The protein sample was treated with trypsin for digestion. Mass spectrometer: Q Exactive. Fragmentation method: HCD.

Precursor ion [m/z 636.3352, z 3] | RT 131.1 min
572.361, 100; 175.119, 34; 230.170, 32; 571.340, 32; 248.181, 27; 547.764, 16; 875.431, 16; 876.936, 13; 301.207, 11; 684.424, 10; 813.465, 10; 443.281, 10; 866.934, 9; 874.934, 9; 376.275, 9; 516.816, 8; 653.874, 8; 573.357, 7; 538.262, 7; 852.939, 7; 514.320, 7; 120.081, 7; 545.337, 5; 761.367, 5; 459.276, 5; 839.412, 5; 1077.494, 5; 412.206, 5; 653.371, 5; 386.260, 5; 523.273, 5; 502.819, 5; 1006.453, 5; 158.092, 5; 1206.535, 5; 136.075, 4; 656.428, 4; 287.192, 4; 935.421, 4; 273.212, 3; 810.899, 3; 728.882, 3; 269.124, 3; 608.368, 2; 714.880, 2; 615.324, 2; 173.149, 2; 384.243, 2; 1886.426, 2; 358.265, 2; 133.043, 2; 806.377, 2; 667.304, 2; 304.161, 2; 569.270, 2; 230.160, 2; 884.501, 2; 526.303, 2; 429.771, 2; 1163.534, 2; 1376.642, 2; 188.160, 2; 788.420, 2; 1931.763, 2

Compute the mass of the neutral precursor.
1905.984 Da, i.e. (m/z − 1.00728) × 3.

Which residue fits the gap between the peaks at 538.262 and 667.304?
The gap comes to 129.042. The residue that fits is glutamate (E), residue mass 129.043.

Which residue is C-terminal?
Arginine (R).

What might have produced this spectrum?
(+229.16)-GVGAGLEAAERESFER (prob. 99%)

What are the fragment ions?
y1 175.12, y2 304.16, y4 538.26, y5 667.30, y6++ 412.21, y9++ 547.76, y14++ 761.37, y15++ 810.90, b1 287.19, b2 386.26, b3 443.28, b4 514.32, b5 571.34, b6 684.42, b7 813.47, b8 884.50, b13++ 728.88, b15++ 866.93, y1-NH3 158.09, y6-NH3 806.38, y7-NH3 935.42, y8-NH3 1006.45, y9-NH3 1077.49, y10-NH3 1206.54, y12-NH3 1376.64, a2 358.27, a6 656.43, Imm-F 120.08, intact tag 230.17

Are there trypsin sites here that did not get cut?
1 skipped, after R11.

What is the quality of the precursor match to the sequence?
m/z calculated: 636.3322. Resulting error: +4.7 ppm.

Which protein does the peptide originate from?
Huntingtin-interacting protein 1 (HIP1, O00291), residues 23 to 38.